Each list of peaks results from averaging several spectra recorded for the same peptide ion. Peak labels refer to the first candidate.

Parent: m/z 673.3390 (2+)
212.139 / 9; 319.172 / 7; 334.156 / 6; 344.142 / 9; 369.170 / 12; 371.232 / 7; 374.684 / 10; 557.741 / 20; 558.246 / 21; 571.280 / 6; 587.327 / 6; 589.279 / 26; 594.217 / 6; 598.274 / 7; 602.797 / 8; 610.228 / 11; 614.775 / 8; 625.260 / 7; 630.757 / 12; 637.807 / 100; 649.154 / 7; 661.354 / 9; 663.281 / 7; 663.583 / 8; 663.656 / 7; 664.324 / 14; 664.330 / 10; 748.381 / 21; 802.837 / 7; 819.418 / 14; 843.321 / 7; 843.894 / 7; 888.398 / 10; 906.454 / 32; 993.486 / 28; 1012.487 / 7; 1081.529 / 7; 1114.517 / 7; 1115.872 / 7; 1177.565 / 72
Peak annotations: 319.172 y3 +SGR, 661.354 y7, 748.381 y8 +S, 819.418 y9 +A, 906.454 y10 +S, 993.486 y11 +S, 1177.565 y13 +PS, 589.279 y13^2+, 637.807 y14^2+ +P, 598.274 b7, 1114.517 b13, 664.330 precursor-H2O^2+, 369.170 internal PPSS
Proposed sequence: APPSSSASSALASGR
Certainty: 0.99
Elemental formula: C54H92N18O22 | Matched intensity: 59% | Bond coverage: 9 of 14 | Order not fixed by the main ion series: P3-S4, S9-A12, G14-R15

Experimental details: The biological source of the sample is Zea mays. The spectra were recorded with CID fragmentation.